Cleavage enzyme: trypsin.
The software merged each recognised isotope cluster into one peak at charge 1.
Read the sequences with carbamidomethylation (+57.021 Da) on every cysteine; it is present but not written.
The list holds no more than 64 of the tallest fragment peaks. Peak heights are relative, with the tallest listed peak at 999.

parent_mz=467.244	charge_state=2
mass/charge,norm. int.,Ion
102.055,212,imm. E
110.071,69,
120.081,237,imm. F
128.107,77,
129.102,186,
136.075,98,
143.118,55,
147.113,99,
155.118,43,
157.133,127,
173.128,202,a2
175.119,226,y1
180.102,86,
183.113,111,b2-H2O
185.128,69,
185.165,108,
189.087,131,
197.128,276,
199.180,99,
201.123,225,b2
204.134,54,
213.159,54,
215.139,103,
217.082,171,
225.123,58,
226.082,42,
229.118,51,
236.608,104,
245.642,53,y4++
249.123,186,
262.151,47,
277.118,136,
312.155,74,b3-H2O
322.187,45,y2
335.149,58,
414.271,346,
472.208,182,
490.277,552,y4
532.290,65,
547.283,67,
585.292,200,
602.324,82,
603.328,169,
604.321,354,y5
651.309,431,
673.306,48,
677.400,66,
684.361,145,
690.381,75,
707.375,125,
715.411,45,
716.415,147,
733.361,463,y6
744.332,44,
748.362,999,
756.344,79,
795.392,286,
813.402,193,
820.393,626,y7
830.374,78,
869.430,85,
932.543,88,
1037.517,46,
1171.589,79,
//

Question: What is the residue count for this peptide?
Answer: 8 amino acid residues.

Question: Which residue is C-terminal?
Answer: The residue is arginine (R).

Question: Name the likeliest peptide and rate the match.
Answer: LSENPAFR, almost certain, 99%

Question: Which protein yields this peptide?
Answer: Uncharacterized aarF domain-containing protein kinase At4g31390, chloroplastic-like (LOC104239905, A0A1U7Y2E0, Nicotiana sylvestris), residues 453 to 460; the same sequence is also encoded elsewhere (other genes: 2).

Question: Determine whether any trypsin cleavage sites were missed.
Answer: None were missed.

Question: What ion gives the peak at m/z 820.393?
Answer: The ion y7 gives the peak at m/z 820.393; it corresponds to the last 7 residues (SENPAFR), charge 1+.

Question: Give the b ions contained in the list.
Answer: b2.